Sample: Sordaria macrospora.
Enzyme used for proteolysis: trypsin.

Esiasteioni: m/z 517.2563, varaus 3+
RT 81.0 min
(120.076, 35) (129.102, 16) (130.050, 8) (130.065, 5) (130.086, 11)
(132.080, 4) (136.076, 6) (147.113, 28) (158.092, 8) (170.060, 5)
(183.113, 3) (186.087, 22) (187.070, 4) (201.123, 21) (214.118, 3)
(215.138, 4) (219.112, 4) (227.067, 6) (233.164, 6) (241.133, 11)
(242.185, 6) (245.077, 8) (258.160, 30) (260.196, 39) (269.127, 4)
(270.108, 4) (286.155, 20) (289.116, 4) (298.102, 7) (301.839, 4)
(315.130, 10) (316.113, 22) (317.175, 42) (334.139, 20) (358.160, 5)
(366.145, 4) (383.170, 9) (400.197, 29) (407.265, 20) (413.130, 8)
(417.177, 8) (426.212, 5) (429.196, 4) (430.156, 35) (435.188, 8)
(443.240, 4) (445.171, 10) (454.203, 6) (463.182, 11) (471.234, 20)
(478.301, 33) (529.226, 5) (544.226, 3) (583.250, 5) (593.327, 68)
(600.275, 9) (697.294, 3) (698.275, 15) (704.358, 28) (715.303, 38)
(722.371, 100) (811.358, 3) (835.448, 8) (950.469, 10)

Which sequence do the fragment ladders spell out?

The neutral mass of the precursor (m/z 517.2563, 3+) is 1548.747 Da.

y ladder (C-terminus first), start = water + proton (19.018):
y1 147.113: +128.095 = K
y2 260.196: +113.083 = L/I
y3 407.265: +147.069 = F
y4 478.301: +71.036 = A
y5 593.327: +115.026 = D
y6 722.371: +129.044 = E
y7 835.448: +113.077 = L/I
Delta mass, final y ion to intact peptide (MH+): 714.31 = a gap (residues unknown)

b ladder, read from the N-terminal end, beginning with a proton (1.007):
b2 286.155: +285.148 = possibly E + R, or V + W
b3 400.197: +114.042 = N
b4 471.234: +71.037 = A
b5 600.275: +129.041 = E
b6 715.303: +115.028 = D

Partial sequence: <gap 285.148>NAEDLEDAFLK. I and L are not distinguished.

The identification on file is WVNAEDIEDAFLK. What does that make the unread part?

Gap 285.148 -> WV (285.148)
Its calculated mass is 1548.746 Da, and the precursor gives 1548.747.

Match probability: 99%
Fragment matches: y1 +K (147.113), y2 +L (260.196), y3 +F (407.265), y4 +A (478.301), y5 +D (593.327), y6 +E (722.371), y7 +I (835.448), b2 +WV (286.155), b3 +N (400.197), b4 +A (471.234), b5 +E (600.275), b6 +D (715.303), y1-H2O (129.102), y1-NH3 (130.086), y2-H2O (242.185), y6-H2O (704.358), b3-NH3 (383.170), b4-NH3 (454.203), b5-NH3 (583.250), b6-H2O (697.294), b6-NH3 (698.275), b7-NH3 (811.358), a2 (258.160), a4 (443.240), internal-NA-CO (158.092), internal-NA (186.087), internal-DA (187.070), internal-VN (214.118), internal-AF (219.112), internal-ED-H2O (227.067), internal-ED (245.077), internal-AED-H2O (298.102), internal-NAE (315.130), internal-AED (316.113), internal-DAF (334.139), internal-EDI (358.160), internal-AEDI (429.196), internal-NAED (430.156), internal-EDAF (463.182)